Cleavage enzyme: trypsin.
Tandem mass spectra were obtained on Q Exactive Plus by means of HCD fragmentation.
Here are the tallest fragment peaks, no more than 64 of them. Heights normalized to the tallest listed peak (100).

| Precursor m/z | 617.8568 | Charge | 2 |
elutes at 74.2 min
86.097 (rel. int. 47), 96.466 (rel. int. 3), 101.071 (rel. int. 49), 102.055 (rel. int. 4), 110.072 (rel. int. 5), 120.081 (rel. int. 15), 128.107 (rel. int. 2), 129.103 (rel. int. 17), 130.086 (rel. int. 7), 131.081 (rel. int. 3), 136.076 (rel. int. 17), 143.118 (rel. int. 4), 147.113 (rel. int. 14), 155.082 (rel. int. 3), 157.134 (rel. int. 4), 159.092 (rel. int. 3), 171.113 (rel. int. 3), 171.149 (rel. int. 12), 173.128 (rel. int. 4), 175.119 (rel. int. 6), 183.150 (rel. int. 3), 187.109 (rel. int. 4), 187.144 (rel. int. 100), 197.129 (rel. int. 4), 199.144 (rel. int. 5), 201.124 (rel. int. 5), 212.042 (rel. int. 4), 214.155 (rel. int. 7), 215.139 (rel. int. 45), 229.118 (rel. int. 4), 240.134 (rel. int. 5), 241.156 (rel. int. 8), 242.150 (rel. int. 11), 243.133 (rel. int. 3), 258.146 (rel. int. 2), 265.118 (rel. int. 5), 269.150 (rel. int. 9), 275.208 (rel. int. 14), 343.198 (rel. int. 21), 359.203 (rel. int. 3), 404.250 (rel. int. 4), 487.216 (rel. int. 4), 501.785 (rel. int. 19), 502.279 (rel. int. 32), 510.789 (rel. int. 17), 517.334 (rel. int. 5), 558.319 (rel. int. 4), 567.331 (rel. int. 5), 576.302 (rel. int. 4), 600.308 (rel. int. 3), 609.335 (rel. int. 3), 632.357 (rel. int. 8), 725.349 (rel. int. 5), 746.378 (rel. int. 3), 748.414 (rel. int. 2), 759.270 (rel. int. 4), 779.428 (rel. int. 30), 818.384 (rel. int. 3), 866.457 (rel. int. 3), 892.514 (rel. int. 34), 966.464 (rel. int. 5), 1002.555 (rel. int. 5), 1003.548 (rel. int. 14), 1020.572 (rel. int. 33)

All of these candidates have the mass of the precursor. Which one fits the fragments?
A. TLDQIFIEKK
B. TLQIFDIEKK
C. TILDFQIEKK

Option B: TLQIFDIEKK.

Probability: 99%
Marked peaks: 86.097 [imm(L/I)], 101.071 [imm(Q)], 102.055 [imm(E)], 120.081 [imm(F)], 129.103 [y1-18], 130.086 [y1-17], 147.113 [y1], 187.144 [a2], 197.129 [b2-18], 201.124 [internal DI-28], 214.155 [internal LQ-28], 215.139 [b2], 229.118 [internal DI], 240.134 [internal EK-18], 242.150 [internal LQ], 243.133 [internal IE], 258.146 [internal EK], 275.208 [y2], 343.198 [b3], 404.250 [y3], 501.785 [y8-18^2], 502.279 [y8-17^2], 510.789 [y8^2], 517.334 [y4], 567.331 [y9^2], 632.357 [y5], 779.428 [y6], 892.514 [y7], 1002.555 [y8-18], 1003.548 [y8-17], 1020.572 [y8]